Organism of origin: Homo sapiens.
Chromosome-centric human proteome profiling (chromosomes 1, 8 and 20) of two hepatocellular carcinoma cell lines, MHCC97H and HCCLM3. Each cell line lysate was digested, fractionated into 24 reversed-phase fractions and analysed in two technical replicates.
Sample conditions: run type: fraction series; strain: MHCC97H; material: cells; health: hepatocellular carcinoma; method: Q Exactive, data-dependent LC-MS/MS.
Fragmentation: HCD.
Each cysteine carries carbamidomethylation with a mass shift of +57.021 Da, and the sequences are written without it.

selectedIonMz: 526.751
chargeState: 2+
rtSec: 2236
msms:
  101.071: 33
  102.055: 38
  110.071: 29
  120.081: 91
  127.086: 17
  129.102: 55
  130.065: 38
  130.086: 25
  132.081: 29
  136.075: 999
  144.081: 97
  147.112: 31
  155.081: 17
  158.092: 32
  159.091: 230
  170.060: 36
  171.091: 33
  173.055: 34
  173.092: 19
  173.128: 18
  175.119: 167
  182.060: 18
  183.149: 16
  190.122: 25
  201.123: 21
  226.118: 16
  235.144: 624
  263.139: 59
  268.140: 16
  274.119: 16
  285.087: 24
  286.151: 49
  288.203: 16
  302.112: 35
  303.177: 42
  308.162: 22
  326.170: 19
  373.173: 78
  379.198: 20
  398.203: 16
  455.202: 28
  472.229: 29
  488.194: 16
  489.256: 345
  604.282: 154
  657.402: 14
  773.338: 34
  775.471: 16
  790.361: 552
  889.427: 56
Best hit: YVWDWQR, 99%
Theoretical neutral mass: 1051.4876 Da
Explained intensity: 78%
Species: Homo sapiens
Residues whose order the peaks leave open: none
Peak labels: y1 = 175.119, y2 = 303.177, y3 = 489.256, y4 = 604.282, y5 = 790.361, y6 = 889.427, b2 = 263.139, y1-NH3 = 158.092, y2-NH3 = 286.151, y3-NH3 = 472.229, y5-NH3 = 773.338, a2 = 235.144, int WD-CO = 274.119, int WD = 302.112, int WDW = 488.194, Imm-Q = 101.071, Imm-Y = 136.075, Imm-W = 159.091